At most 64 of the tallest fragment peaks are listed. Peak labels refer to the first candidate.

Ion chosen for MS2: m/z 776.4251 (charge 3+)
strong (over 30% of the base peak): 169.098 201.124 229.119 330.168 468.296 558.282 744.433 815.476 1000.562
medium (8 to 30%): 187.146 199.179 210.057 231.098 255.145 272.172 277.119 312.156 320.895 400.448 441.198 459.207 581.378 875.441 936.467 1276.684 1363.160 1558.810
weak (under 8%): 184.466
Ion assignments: {"169.098": "int(PA)", "201.124": "a2", "229.119": "b2", "231.098": "int(TE)", "255.145": "y2-17", "272.172": "y2", "277.119": "int(FE)", "312.156": "b3-18", "330.168": "b3", "441.198": "b4-18", "459.207": "b4", "468.296": "y4", "558.282": "b5", "581.378": "y5", "744.433": "y6", "815.476": "y7", "1000.562": "y9", "1276.684": "y11"}
Peptide call: DLTEVIVPAIFENAAYIPVPR, probability 99%
Mods: none
Chemical formula: C109H171N25O31
Calculated monoisotopic mass: 2326.2573 Da
Matched intensity: 85%
Bonds covered: 11 of 20
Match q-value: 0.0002
From protein: Uncharacterized protein (BJF96_g1840, A0A2J8DXG3)
Precursor neutral mass: 2326.253 Da
Residues whose order the peaks leave open: D1-L2, I6-I10, F11-E12, N13-A14, P18-V19, P20-R21

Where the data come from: Species of origin: Verticillium dahliae JR2. Recorded for this sample: strain: JR2; material: mycelium; medium: potato dextrose medium; time: 72 h growth; extract: GFP-Trap affinity pull-down. Protein cleavage by trypsin. Instrument = Q Exactive HF. Fragments with a clear isotope pattern were recalculated as singly charged ions.